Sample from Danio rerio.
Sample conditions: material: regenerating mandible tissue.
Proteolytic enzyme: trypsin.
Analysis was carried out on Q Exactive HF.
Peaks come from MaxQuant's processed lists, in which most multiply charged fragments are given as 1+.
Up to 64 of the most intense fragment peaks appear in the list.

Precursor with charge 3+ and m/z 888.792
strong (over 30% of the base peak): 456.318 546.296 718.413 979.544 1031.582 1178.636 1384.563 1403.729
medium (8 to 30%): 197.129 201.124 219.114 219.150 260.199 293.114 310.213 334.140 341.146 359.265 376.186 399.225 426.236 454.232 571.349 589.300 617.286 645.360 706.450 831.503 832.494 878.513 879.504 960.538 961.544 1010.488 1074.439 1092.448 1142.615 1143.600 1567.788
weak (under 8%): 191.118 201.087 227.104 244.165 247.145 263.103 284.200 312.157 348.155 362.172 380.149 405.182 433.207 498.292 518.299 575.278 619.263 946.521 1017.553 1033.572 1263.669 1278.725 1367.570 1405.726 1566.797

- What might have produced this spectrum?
  - FDLVAVPENLYGGFYTGDAYLVLK (prob. 99%)

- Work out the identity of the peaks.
  260.199 y2; 263.103 b2; 284.200 int. LVA; 341.146 int. PEN; 359.265 y3; 376.186 b3; 399.225 int. DLVA; 454.232 int. PENL; 518.299 a5; 546.296 b5; 645.360 b6; 706.450 y6; 878.513 y8; 961.544 y9-H2O; 979.544 y9; 1010.488 y18(2+); 1142.615 y10; 1403.729 y13; 1566.797 y14

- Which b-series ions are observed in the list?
  b2, b3, b5 and b6.

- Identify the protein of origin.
  Gelsolin (gsna, A0A8M9P366), residues 24 to 47.

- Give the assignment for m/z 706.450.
  The peak at m/z 706.450 is the ion y6, which here means the last 6 residues (AYLVLK), charge 1+.

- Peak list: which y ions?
  y2, y3, y6, y8, y9, y10, y13, y14 and y18.